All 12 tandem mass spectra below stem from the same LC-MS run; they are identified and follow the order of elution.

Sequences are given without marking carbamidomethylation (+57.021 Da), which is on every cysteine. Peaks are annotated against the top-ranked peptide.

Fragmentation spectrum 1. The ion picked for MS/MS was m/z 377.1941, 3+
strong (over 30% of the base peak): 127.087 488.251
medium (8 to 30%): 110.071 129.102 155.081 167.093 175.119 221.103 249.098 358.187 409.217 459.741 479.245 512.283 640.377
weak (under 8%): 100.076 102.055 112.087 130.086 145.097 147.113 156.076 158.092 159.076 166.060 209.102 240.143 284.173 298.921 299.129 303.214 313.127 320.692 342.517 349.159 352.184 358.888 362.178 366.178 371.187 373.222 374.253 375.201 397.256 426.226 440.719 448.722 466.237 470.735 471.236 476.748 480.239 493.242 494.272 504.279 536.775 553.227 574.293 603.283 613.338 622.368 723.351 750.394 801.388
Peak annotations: 175.119 -> y1 +R; 373.222 -> y3 +PT; 574.293 -> y6 +GGS; 409.217 -> y8++ +SR; 459.741 -> y9++ +T; 488.251 -> y10++ +G; 536.775 -> y11++ +P; 358.187 -> y11+++; 155.081 -> b2 +GP; 158.092 -> y1-NH3; 479.245 -> y10-H2O++; 127.087 -> a2; 371.187 -> precursor-H2O+++; 159.076 -> internal-GT; 112.087 -> Imm-R-NH3
Rank 1: GPGTSRGGSPTR
Reliability: secure, 99%
Close rivals: none found
Elemental formula: C44H76N18O17
Monoisotopic mass: 1128.5636 Da
Bonds covered: 7 of 11
Protein match: Myelin-associated oligodendrocyte basic protein (Mobp, Q9D2P8)
Taxon: Mus musculus
Order not shown by the fragments: S5-R6, G7-S9, P10-T11

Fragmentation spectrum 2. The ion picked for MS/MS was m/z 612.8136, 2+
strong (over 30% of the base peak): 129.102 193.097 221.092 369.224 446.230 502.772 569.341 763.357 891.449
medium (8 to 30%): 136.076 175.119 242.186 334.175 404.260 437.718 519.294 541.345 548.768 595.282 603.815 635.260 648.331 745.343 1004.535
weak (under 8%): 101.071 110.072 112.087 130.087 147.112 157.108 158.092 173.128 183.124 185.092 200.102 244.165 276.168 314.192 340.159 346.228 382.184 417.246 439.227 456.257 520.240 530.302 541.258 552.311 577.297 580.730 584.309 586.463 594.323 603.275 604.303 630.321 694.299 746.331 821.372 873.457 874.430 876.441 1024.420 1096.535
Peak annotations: 147.112 -> y1 +K; 404.260 -> y3 +RT; 519.294 -> y4 +D; 648.331 -> y5 +E; 763.357 -> y6 +D; 382.184 -> y6++; 891.449 -> y7 +K; 446.230 -> y7++; 1004.535 -> y8 +L; 502.772 -> y8++; 584.309 -> y9++ +Y; 221.092 -> b2 +GY; 334.175 -> b3 +L; 577.297 -> b5 +KD; 821.372 -> b7 +ED; 129.102 -> y1-H2O; 130.087 -> y1-NH3; 630.321 -> y5-H2O; 745.343 -> y6-H2O; 746.331 -> y6-NH3; 874.430 -> y7-NH3; 437.718 -> y7-NH3++; 193.097 -> a2; 603.815 -> precursor-H2O++; 604.303 -> precursor-NH3++; 242.186 -> internal-LK; 112.087 -> Imm-R-NH3; 136.076 -> Imm-Y
Rank 1: GYLKDEDRTK
Reliability: secure, 99%
Close rivals: none found
Elemental formula: C52H85N15O19
Monoisotopic mass: 1223.6146 Da
Bonds covered: 8 of 9
Protein match: Long-chain-fatty-acid--CoA ligase 6 (Acsl6, Q91WC3)
Taxon: Mus musculus
Order not shown by the fragments: R8-T9

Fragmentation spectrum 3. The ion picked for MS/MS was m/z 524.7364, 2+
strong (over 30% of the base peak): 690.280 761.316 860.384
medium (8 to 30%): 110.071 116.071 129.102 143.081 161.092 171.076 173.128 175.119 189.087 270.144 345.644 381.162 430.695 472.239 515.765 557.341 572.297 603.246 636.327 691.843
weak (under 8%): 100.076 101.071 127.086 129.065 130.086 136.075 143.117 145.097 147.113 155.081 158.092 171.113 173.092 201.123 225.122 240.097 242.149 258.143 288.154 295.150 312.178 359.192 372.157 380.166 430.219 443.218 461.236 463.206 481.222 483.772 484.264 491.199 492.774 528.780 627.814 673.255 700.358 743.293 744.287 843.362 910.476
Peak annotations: 175.119 -> y1 +R; 312.178 -> y2 +H; 443.218 -> y3 +M; 603.246 -> y4 +C; 690.280 -> y5 +S; 345.644 -> y5++; 761.316 -> y6 +A; 381.162 -> y6++; 860.384 -> y7 +V; 430.695 -> y7++; 481.222 -> y8++ +T; 189.087 -> b2 +ST; 288.154 -> b3 +V; 359.192 -> b4 +A; 158.092 -> y1-NH3; 295.150 -> y2-NH3; 673.255 -> y5-NH3; 744.287 -> y6-NH3; 372.157 -> y6-H2O++; 843.362 -> y7-NH3; 171.076 -> b2-H2O; 270.144 -> b3-H2O; 161.092 -> a2; 143.117 -> internal-VA-CO; 171.113 -> internal-VA; 173.128 -> internal-TV-CO; 201.123 -> internal-TV; 258.143 -> internal-VAS; 110.071 -> Imm-H
Rank 1: STVASCMHR
Reliability: secure, 99%
Close rivals: none found
Elemental formula: C40H69N15O14S2
Monoisotopic mass: 1047.4590 Da
Bonds covered: 8 of 8
Protein match: Calcium/calmodulin-dependent protein kinase type II subunit alpha (Camk2a, P11798)
Taxon: Mus musculus
Order not shown by the fragments: none

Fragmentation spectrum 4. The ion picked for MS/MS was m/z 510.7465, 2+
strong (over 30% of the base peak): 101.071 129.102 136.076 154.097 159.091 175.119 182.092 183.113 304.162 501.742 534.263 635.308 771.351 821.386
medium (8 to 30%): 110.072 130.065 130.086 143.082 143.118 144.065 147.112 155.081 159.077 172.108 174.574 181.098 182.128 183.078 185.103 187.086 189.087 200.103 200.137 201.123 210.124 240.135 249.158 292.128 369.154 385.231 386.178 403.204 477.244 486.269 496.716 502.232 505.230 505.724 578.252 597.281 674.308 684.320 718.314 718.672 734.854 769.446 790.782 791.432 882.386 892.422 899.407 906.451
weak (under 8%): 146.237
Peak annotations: 175.119 -> y1 +R; 477.244 -> y4 +SSQ; 534.263 -> y5 +G; 635.308 -> y6 +T; 821.386 -> y7 +W; 892.422 -> y8 +A; 200.103 -> b2 +QA; 386.178 -> b3 +W; 718.314 -> b7; 182.092 -> b2-H2O; 183.078 -> b2-NH3; 369.154 -> b3-NH3; 101.071 -> a1; 172.108 -> a2; 501.742 -> precursor-H2O++; 502.232 -> precursor-NH3++; 159.077 -> internal-TG; 159.091 -> Imm-W
Rank 1: QAWTGSSQR
Reliability: secure, 99%
Close rivals: none found
Elemental formula: C42H65N15O15
Monoisotopic mass: 1019.4785 Da
Bonds covered: 7 of 8
Protein match: Voltage-dependent L-type calcium channel subunit beta-3 (Cacnb3, P54285)
Taxon: Mus musculus
Order not shown by the fragments: none
Apparently also in the isolation window: QVLYQQSSGHNNR (3+), giving 403.204 -> y3; 597.281 -> y5; 684.320 -> y6; 771.351 -> y7; 899.407 -> y8

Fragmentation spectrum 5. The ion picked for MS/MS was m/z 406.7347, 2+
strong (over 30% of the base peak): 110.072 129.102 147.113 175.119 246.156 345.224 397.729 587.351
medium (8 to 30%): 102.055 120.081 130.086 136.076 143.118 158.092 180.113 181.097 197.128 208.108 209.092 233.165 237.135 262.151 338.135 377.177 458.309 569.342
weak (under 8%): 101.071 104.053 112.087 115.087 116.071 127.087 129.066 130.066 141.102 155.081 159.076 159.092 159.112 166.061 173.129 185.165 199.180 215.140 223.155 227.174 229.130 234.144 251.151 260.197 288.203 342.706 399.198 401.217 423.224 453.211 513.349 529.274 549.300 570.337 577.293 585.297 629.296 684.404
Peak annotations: 175.119 -> y1 +R; 246.156 -> y2 +A; 345.224 -> y3 +V; 458.309 -> y4 +I; 587.351 -> y5 +E; 684.404 -> y6 +P; 342.706 -> y6++; 158.092 -> y1-NH3; 229.130 -> y2-NH3; 569.342 -> y5-H2O; 208.108 -> b2-H2O; 209.092 -> b2-NH3; 338.135 -> b3-NH3; 549.300 -> b5-H2O; 101.071 -> a1; 397.729 -> precursor-H2O++; 102.055 -> Imm-E; 112.087 -> Imm-R-NH3
Rank 1: QPEIVAR
Reliability: secure, 99%
Close rivals: none found
Elemental formula: C35H61N11O11
Monoisotopic mass: 811.4552 Da
Bonds covered: 6 of 6
Protein match: Cholesterol 24-hydroxylase (Cyp46a1, Q9WVK8)
Taxon: Mus musculus
Order not shown by the fragments: none

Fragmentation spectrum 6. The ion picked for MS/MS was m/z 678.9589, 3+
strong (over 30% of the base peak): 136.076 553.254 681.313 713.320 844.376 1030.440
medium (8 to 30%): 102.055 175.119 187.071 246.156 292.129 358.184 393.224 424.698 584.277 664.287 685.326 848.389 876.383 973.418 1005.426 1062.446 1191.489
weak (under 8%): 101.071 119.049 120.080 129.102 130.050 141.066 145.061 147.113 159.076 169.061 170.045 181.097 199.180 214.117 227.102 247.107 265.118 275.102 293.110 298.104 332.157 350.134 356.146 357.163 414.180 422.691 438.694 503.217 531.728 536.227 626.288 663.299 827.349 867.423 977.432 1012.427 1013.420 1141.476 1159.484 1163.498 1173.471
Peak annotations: 175.119 -> y1 +R; 246.156 -> y2 +A; 393.224 -> y3 +F; 553.254 -> y4 +C; 681.313 -> y5 +Q; 844.376 -> y6 +Y; 422.691 -> y6++; 973.418 -> y7 +E; 1030.440 -> y8 +G; 1159.484 -> y9 +E; 145.061 -> b2 +SG; 358.184 -> b4 +GR; 584.277 -> b6 +PE; 713.320 -> b7 +E; 357.163 -> b7++; 876.383 -> b8 +Y; 438.694 -> b8++; 1005.426 -> b9 +E; 503.217 -> b9++; 1062.446 -> b10 +G; 531.728 -> b10++; 1191.489 -> b11 +E; 536.227 -> y4-NH3; 664.287 -> y5-NH3; 827.349 -> y6-NH3; 414.180 -> y6-NH3++; 1012.427 -> y8-H2O; 1013.420 -> y8-NH3; 1141.476 -> y9-H2O; 1173.471 -> b11-H2O; 685.326 -> a7; 848.389 -> a8; 977.432 -> a9; 1163.498 -> a11; 159.076 -> internal-EG-CO; 169.061 -> internal-EG-H2O; 187.071 -> internal-EG; 227.102 -> internal-PE; 265.118 -> internal-EY-CO; 275.102 -> internal-EY-H2O; 292.129 -> internal-YQ; 293.110 -> internal-EY; 350.134 -> internal-YEG; 356.146 -> internal-PEE; 101.071 -> Imm-Q; 102.055 -> Imm-E; 120.080 -> Imm-F; 136.076 -> Imm-Y
Rank 1: SGGRPEEYEGEYQCFAR
Reliability: secure, 99%
Close rivals: none found
Elemental formula: C86H123N25O31S
Monoisotopic mass: 2033.8538 Da
Bonds covered: 13 of 16
Protein match: Neurofascin (Nfasc, Q810U3)
Taxon: Mus musculus
Order not shown by the fragments: S1-G2, G3-R4, P5-E6

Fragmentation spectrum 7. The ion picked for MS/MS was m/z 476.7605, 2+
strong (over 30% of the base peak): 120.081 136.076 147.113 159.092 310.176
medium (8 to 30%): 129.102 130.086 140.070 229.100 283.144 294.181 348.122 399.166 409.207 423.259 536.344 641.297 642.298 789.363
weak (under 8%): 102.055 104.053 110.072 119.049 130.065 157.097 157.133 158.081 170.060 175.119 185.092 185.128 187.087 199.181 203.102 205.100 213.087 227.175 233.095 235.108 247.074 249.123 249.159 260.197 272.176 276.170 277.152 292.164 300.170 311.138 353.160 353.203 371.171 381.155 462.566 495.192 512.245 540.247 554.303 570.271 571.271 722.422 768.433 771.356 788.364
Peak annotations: 147.113 -> y1 +K; 310.176 -> y2 +Y; 423.259 -> y3 +I; 536.344 -> y4 +L; 722.422 -> y5 +W; 129.102 -> y1-H2O; 130.086 -> y1-NH3; 292.164 -> y2-H2O; 353.203 -> y5-NH3++; 213.087 -> b2-H2O; 399.166 -> b3-H2O; 512.245 -> b4-H2O; 102.055 -> a1; 203.102 -> a2; 199.181 -> internal-LI-CO; 227.175 -> internal-LI; 249.159 -> internal-IY-CO; 272.176 -> internal-WL-CO; 277.152 -> internal-IY; 300.170 -> internal-WL; 136.076 -> Imm-Y; 159.092 -> Imm-W
Rank 1: ETWLIYK
Reliability: secure, 99%
Close rivals: none found
Elemental formula: C47H69N9O12
Monoisotopic mass: 951.5066 Da
Bonds covered: 5 of 6
Order not shown by the fragments: E1-T2
Apparently also in the isolation window: YFTMDFK (2+), giving 294.181 -> y2; 311.138 -> b2; 409.207 -> y3; 540.247 -> y4; 641.297 -> y5; 788.364 -> y6

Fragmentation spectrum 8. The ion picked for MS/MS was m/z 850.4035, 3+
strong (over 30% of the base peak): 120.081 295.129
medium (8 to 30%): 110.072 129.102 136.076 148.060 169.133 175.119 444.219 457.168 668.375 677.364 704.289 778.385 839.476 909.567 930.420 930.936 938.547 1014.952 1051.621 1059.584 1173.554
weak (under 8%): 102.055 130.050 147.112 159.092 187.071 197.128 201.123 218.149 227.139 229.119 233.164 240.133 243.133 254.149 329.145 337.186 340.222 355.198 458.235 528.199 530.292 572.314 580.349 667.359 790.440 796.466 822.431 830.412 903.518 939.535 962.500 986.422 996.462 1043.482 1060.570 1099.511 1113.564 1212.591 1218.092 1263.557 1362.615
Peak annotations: 148.060 -> y1 +E; 295.129 -> y2 +F; 329.145 -> b4; 704.289 -> b7 +VM(+15.99)E; 986.422 -> b10 +PAN; 1099.511 -> b11 +L; 1212.591 -> b12 +L; 1014.952 -> b19++; 130.050 -> y1-H2O; 830.412 -> y14-H2O++; 102.055 -> Imm-E; 120.081 -> Imm-F
Rank 1: AAGEVM(+15.99)EPANLLAEEKDEDLLFE
Reliability: probable, 90%
Close rivals: none found
Elemental formula: C110H173N25O42S
Monoisotopic mass: 2548.1891 Da
Bonds covered: 8 of 22
Protein match: V-type proton ATPase subunit D (Atp6v1d, P57746)
Taxon: Mus musculus
Order not shown by the fragments: A1-E4, V5-E7, P8-N10, A13-D19

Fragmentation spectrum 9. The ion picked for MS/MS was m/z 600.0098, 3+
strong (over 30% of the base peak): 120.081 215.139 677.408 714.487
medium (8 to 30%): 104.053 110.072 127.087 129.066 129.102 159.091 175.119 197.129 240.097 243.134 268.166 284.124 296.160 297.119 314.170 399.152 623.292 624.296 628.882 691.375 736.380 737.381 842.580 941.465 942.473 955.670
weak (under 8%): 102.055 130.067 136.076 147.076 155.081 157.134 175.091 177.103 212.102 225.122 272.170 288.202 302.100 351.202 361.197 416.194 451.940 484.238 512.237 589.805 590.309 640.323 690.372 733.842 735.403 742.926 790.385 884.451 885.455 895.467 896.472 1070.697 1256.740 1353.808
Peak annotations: 175.119 -> y1 +R; 288.202 -> y2 +L; 714.487 -> y6; 842.580 -> y7 +K; 955.670 -> y8 +L; 1070.697 -> y9 +D; 628.882 -> y11++ +GE; 1353.808 -> y12 +P; 677.408 -> y12++; 742.926 -> y13++ +M; 243.134 -> b2 +EL; 314.170 -> b3 +A; 225.122 -> b2-H2O; 296.160 -> b3-H2O; 590.309 -> b11-H2O++; 102.055 -> a1; 215.139 -> a2; 127.087 -> internal-PG-CO; 155.081 -> internal-PG; 284.124 -> internal-PGE; 302.100 -> internal-GED; 399.152 -> internal-PGED; 512.237 -> internal-PGEDL; 104.053 -> Imm-M
Rank 1: ELAMPGEDLKLSLILR
Reliability: secure, 99%
Close rivals: none found
Elemental formula: C80H140N20O24S
Monoisotopic mass: 1797.0070 Da
Bonds covered: 10 of 15
Protein match: Elongation factor Tu, mitochondrial (Tufm, Q8BFR5)
Taxon: Mus musculus
Order not shown by the fragments: E1-L2, G6-E7, L11-I14

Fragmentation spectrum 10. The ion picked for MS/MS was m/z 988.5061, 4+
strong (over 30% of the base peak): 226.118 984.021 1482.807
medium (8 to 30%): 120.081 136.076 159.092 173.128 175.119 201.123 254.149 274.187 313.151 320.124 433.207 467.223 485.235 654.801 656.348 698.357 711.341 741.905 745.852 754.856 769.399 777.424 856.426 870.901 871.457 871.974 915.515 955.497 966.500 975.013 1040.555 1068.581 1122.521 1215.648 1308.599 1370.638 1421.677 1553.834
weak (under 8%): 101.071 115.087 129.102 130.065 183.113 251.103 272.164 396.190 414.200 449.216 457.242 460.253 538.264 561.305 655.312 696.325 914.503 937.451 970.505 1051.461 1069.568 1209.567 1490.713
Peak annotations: 175.119 -> y1 +R; 274.187 -> y2 +V; 460.253 -> y4 +GE; 561.305 -> y5 +T; 698.357 -> y6 +H; 769.399 -> y7 +A; 856.426 -> y8 +S; 955.497 -> y9 +V; 1068.581 -> y10 +L; 1215.648 -> y11 +F; 1482.807 -> y14 +PGL; 741.905 -> y14++; 1553.834 -> y15 +A; 777.424 -> y15++; 871.457 -> y17++ +ST; 984.021 -> y19++ +PQ; 656.348 -> y19+++; 1040.555 -> y20++ +L; 201.123 -> b2 +VT; 272.164 -> b3 +A; 1122.521 -> b12; 1308.599 -> b13 +W; 654.801 -> b13++; 1421.677 -> b14 +L; 711.341 -> b14++; 754.856 -> b15++ +S; 975.013 -> y19-H2O++; 183.113 -> b2-H2O; 254.149 -> b3-H2O; 1490.713 -> b15-H2O; 745.852 -> b15-H2O++; 870.901 -> b17-H2O++; 173.128 -> a2; 226.118 -> internal-PQ; 251.103 -> internal-SY; 313.151 -> internal-PQS; 414.200 -> internal-PQST; 485.235 -> internal-PQSTA; 101.071 -> Imm-Q; 120.081 -> Imm-F; 136.076 -> Imm-Y; 159.092 -> Imm-W
Rank 1: VTAVDADAGHNAWLSYSLLPQSTAPGLFLVSAHTGEVR
Reliability: secure, 99%
Close rivals: none found
Elemental formula: C177H272N48O55
Monoisotopic mass: 3949.9963 Da
Bonds covered: 21 of 37
Protein match: Protocadherin gamma-C5 (Pcdhgc5, Q91XW9)
Taxon: Mus musculus
Order not shown by the fragments: V1-T2, V4-A12, Y16-L18, P20-Q21, S22-T23, P25-L27, G35-E36

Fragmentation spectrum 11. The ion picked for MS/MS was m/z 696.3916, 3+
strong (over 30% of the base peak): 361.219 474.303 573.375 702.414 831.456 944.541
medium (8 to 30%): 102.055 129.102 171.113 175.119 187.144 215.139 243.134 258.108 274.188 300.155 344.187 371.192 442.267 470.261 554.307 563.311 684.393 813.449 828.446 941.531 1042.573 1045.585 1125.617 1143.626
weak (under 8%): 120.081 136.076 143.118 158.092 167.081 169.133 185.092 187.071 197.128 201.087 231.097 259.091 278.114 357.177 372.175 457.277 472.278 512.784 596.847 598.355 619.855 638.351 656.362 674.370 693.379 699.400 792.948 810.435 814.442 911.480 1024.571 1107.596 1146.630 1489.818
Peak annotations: 175.119 -> y1 +R; 274.188 -> y2 +V; 361.219 -> y3 +S; 474.303 -> y4 +L; 573.375 -> y5 +V; 702.414 -> y6 +E; 831.456 -> y7 +E; 944.541 -> y8 +L; 1045.585 -> y9 +T; 1146.630 -> y10 +T; 1489.818 -> y13 +TEL; 171.113 -> b2 +LG; 300.155 -> b3 +E; 371.192 -> b4 +A; 470.261 -> b5 +V; 598.355 -> b6 +K; 699.400 -> b7 +T; 828.446 -> b8 +E; 941.531 -> b9 +L; 1042.573 -> b10 +T; 1143.626 -> b11 +T; 693.379 -> b13++ +LE; 158.092 -> y1-NH3; 457.277 -> y4-NH3; 813.449 -> y7-H2O; 810.435 -> b8-H2O; 1024.571 -> b10-H2O; 512.784 -> b10-H2O++; 1125.617 -> b11-H2O; 563.311 -> b11-H2O++; 619.855 -> b12-H2O++; 143.118 -> a2; 442.267 -> a5; 187.071 -> internal-GE; 187.144 -> internal-LT-CO; 197.128 -> internal-LT-H2O; 201.087 -> internal-EA; 215.139 -> internal-LT; 231.097 -> internal-TE; 243.134 -> internal-EL; 258.108 -> internal-GEA; 259.091 -> internal-EE; 357.177 -> internal-GEAV; 372.175 -> internal-LEE; 472.278 -> internal-KTEL; 102.055 -> Imm-E
Rank 1: LGEAVKTELTTLEEVLSVR
Reliability: secure, 99%
Close rivals: none found
Elemental formula: C91H159N23O32
Monoisotopic mass: 2086.1522 Da
Bonds covered: 17 of 18
Protein match: Protein tweety homolog 1 (Ttyh1, Q9D3A9)
Taxon: Mus musculus
Order not shown by the fragments: L1-G2

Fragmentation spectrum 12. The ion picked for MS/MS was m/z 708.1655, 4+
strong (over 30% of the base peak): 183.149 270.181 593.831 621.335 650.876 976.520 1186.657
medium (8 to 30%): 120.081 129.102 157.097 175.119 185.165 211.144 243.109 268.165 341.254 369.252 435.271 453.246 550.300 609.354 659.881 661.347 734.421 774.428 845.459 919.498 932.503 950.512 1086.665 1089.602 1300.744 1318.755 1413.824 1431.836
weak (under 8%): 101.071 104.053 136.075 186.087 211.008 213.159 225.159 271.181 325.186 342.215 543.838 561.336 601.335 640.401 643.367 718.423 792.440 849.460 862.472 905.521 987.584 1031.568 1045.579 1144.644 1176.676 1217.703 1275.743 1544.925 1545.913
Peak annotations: 175.119 -> y1 +R; 435.271 -> y3 +FL; 550.300 -> y4 +D; 621.335 -> y5 +A; 734.421 -> y6 +I; 862.472 -> y7 +Q; 919.498 -> y8 +G; 976.520 -> y9 +G; 1089.602 -> y10 +I; 1186.657 -> y11 +P; 593.831 -> y11++; 643.367 -> y12++ +V; 157.097 -> b2 +VG; 270.181 -> b3 +L; 369.252 -> b4 +V; 640.401 -> b7 +SAL; 1086.665 -> b11; 543.838 -> b11++; 1217.703 -> b12 +M; 609.354 -> b12++; 1318.755 -> b13 +T; 659.881 -> b13++; 1431.836 -> b14 +I; 1544.925 -> b15 +I; 845.459 -> y7-NH3; 1300.744 -> b13-H2O; 650.876 -> b13-H2O++; 1413.824 -> b14-H2O; 129.102 -> a2; 341.254 -> a4; 183.149 -> internal-LP-CO; 185.165 -> internal-LV-CO; 186.087 -> internal-GQ; 211.144 -> internal-LP; 213.159 -> internal-LV; 243.109 -> internal-GGQ; 268.165 -> internal-PIG; 325.186 -> internal-PIGG; 453.246 -> internal-PIGGQ; 101.071 -> Imm-Q; 104.053 -> Imm-M; 120.081 -> Imm-F
Rank 1: VGLVSALPHLVMTIIVPIGGQIADFLR
Reliability: secure, 99%
Close rivals: none found
Elemental formula: C132H221N33O33S
Monoisotopic mass: 2828.6350 Da
Bonds covered: 19 of 26
Protein match: Vesicular glutamate transporter 1 (Slc17a7, Q3TXX4)
Taxon: Mus musculus
Order not shown by the fragments: V1-G2, S5-L7, P8-V11, F25-L26

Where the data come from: Organism: Mus musculus. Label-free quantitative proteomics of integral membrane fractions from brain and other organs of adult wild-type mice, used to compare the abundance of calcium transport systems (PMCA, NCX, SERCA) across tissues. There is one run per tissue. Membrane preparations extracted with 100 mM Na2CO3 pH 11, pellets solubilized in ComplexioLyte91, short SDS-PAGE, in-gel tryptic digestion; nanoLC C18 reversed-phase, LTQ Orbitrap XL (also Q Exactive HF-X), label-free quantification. Recorded for this sample: genotype: wild type; material: forebrain; extract: integral membrane fraction (carbonate-extracted); time: adult. Digested with trypsin.